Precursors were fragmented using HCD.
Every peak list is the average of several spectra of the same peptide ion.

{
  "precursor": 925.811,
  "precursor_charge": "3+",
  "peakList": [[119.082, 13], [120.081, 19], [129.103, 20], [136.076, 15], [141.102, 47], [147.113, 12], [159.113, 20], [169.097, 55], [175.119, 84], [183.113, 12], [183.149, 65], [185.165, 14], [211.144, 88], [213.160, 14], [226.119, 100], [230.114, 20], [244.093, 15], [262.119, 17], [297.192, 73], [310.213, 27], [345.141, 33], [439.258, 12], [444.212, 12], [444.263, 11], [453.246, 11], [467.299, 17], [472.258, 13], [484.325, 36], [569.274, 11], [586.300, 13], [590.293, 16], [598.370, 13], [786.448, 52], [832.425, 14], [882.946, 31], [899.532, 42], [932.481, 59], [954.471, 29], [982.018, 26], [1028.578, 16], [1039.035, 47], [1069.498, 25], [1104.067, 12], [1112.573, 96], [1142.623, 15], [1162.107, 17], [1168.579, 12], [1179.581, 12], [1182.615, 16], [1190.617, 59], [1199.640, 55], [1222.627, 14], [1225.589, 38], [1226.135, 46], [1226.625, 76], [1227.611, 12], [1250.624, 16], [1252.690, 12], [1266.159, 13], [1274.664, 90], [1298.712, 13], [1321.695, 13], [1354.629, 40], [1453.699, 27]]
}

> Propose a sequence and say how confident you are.
AGVPAGVFNVVTGAAGAVGNELTSNPLVR with a potassium ion in place of a proton (+37.956 Da) (unlocalised)
Confidence: 0.99
Competing matches: nothing close

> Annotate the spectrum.
120.08: imm. F; 141.10: internal PA-CO; 169.10: internal PA; 175.12: y1; 183.15: internal PL-CO; 185.17: internal LV-CO; 211.14: internal PL; 213.16: internal LV; 226.12: internal PAG; 230.11: internal TGA; 262.12: internal FN; 310.21: internal PLV; 453.25: b6; 467.30: y4-NH3; 472.26: internal PAGVF; 484.33: y4; 586.30: internal PAGVFN; 598.37: y5; 786.45: y7; 832.43: y17^2; 882.95: y18^2; 899.53: y8; 932.48: y19^2; 982.02: y20^2; 1039.04: y21^2; 1104.07: y22-NH3^2; 1112.57: y22^2; 1162.11: y23^2; 1190.62: y24^2; 1226.14: y25^2; 1226.63: y25^2 iso1; 1266.16: y26-NH3^2; 1274.66: y26^2

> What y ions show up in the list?
y1, y4, y5, y7, y8, y17, y18, y19, y20, y21, y22, y23, y24, y25 and y26.

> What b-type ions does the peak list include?
b6.

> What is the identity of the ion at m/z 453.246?
You are looking at b6 at m/z 453.246, which corresponds to the first 6 residues (AGVPAG), charge 1+.